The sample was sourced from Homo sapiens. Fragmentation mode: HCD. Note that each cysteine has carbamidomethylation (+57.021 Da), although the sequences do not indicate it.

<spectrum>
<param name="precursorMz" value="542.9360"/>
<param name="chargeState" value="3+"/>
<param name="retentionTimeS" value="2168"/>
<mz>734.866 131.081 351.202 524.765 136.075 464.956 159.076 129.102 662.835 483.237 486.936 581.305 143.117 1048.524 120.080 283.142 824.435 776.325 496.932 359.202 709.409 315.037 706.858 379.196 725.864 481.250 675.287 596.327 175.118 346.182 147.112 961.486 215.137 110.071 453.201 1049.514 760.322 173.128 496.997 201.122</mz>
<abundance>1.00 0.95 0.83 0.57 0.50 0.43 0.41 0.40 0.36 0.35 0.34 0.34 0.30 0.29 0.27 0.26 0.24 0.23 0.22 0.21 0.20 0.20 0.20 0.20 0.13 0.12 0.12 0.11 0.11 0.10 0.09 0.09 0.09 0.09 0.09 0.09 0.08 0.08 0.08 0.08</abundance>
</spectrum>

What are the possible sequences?
SAGSYISHDILHNGR
P(correct): 99%

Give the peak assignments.
imm. H = 110.071 | a2 = 131.081 | imm. Y = 136.075 | b2 = 159.076 | internal IS-CO = 173.128 | y1 = 175.118 | internal IS = 201.122 | y3 = 346.182 | y8++ = 481.250 | y4 = 483.237 | y9++ = 524.765 | y10++ = 581.305 | y5 = 596.327 | y11++ = 662.835 | y6 = 709.409 | y13-H2O++ = 725.864 | y13++ = 734.866 | y7 = 824.435 | y8 = 961.486 | y9 = 1048.524

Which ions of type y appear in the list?
y1, y3, y4, y5, y6, y7, y8, y9, y10, y11 and y13.

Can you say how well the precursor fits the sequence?
Calculated m/z 542.9376 implies an error of -3.0 ppm.

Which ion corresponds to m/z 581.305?
The annotation at m/z 581.305 is y10++, which stands for the last 10 residues (ISHDILHNGR), charge 2+.

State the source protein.
A disintegrin and metalloproteinase with thrombospondin motifs 18 (ADAMTS18, Q8TE60), residues 71 to 85.